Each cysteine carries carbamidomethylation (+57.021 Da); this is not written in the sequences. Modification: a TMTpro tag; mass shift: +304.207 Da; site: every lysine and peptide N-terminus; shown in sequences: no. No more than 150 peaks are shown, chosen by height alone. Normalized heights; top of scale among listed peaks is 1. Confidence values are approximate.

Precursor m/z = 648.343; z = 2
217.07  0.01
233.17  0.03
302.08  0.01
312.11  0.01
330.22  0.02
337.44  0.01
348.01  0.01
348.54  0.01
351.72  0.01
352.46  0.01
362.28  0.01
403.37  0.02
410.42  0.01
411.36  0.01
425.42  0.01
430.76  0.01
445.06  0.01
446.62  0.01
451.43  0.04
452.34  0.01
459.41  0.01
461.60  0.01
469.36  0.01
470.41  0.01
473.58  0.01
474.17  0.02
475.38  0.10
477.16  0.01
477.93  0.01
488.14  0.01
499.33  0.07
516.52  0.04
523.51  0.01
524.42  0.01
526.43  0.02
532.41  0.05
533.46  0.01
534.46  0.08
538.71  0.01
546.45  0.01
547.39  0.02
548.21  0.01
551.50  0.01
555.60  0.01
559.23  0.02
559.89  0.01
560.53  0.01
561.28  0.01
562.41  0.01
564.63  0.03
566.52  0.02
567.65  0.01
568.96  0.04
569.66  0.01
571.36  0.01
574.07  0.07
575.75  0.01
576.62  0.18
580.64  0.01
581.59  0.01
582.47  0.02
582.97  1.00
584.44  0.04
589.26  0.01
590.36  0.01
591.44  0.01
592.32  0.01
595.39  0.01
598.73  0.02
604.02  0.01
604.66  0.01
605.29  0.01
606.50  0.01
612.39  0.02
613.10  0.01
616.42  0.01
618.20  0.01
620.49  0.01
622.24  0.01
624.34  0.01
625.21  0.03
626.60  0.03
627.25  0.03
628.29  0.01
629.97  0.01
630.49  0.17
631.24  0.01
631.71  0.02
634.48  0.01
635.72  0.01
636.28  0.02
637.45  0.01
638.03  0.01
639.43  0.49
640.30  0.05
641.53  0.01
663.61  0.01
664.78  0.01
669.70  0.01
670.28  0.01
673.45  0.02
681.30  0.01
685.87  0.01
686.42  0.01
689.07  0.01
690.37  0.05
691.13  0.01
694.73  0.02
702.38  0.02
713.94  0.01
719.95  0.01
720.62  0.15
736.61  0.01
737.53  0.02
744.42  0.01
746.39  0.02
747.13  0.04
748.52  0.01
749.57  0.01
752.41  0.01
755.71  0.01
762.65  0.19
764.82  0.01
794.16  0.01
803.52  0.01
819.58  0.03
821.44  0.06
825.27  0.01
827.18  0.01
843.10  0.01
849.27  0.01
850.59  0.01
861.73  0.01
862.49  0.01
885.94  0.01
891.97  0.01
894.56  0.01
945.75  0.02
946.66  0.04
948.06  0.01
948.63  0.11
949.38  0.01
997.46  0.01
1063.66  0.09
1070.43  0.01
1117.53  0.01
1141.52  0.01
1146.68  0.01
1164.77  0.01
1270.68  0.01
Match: GITWGEDTL 0.99
Mods: only the fixed ones | Elemental formula: C52[13C]7H91N11[15N]2O19 | Theoretical neutral mass: 1294.6730 Da | Cleavages seen: 6 of 8 | Protein match: Cytochrome c, somatic (Cycs, P62897) | Location: 57-65
Matched peaks: 233.17: y_2, 475.38: b_2, 516.52: y_5-H2O, 534.46: y_5, 576.62: b_3, 639.43: parent-H2O²⁺, 702.38: y_6-H2O, 720.62: y_6, 762.65: b_4, 819.58: b_5, 821.44: y_7, 948.63: b_6, 1063.66: b_7

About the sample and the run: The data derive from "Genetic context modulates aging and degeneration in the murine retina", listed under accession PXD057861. Organism: Mus musculus. The sample: material: retina; mixed conditions: nine mouse strains at 4, 12 and 18 months, both sexes, plus pooled carrier channel. The peptides result from digestion with trypsin. MS instrument: Orbitrap Eclipse | fragmentation: CID. Fragment tolerance: 0.5 m/z.